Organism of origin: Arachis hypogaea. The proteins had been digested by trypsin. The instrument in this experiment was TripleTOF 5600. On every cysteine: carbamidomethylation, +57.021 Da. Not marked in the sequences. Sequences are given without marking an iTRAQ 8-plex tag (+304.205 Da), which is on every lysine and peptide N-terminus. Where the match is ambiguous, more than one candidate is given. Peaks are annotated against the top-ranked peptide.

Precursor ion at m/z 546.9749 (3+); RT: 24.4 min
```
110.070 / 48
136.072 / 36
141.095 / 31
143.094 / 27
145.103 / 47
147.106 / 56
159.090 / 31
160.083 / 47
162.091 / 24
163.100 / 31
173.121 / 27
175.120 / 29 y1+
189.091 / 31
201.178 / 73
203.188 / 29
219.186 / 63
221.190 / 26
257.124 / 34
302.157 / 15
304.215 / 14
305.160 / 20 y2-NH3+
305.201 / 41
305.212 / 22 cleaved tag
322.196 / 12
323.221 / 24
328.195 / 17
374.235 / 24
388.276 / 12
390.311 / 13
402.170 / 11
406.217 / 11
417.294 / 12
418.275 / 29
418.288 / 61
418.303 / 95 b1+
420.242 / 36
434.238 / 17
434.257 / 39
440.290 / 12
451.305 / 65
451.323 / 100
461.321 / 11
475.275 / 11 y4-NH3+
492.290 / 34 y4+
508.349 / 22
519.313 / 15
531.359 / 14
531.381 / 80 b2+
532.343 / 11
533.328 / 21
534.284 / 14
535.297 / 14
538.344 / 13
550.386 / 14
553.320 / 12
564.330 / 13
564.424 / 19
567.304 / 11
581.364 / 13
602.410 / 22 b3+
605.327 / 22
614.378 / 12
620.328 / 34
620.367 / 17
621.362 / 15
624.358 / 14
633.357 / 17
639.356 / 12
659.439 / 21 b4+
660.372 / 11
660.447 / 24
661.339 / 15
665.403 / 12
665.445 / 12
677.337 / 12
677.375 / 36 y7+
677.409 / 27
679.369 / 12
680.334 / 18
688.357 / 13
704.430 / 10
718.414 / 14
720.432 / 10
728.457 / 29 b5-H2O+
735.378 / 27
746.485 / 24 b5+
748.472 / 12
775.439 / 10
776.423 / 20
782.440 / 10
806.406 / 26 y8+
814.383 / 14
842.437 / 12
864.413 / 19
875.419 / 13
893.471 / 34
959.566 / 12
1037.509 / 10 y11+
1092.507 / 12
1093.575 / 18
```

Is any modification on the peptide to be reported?
No, there is none to report.

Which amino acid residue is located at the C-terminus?
Arginine, written R.

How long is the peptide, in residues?
Its length is 14 residues.

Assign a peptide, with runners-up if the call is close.
LIAGSSEGGAAVFR
Assignment confidence: 99%

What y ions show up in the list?
y1, y4, y7, y8 and y11.

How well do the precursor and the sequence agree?
Error -0.9 ppm vs. calculated m/z 546.9754.